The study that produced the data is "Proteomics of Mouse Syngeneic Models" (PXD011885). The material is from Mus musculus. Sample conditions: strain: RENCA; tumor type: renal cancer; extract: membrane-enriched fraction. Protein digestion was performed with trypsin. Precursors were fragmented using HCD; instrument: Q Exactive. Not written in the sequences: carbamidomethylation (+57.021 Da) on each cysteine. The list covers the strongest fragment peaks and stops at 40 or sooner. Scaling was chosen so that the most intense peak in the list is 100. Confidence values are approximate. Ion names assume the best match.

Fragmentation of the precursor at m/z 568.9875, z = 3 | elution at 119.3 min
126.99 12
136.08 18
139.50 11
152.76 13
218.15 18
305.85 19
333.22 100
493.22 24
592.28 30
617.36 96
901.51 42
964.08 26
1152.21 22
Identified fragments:
617.36: y7
901.51: y11
592.28: b5
493.22: b4
218.15: y2
Best candidate: MFDVVVIGGGISGLAAAK
Match confidence: 0.90
Calculated mass: 1703.9280 Da | Matched intensity: 49% | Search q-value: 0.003 | Protein match: Amine oxidase [flavin-containing] A (Maoa, Q64133) | Protein's organism: Mus musculus | Order taken from the database: M1-V4, V6-I7, G8-I11, S12-A16, A17-K18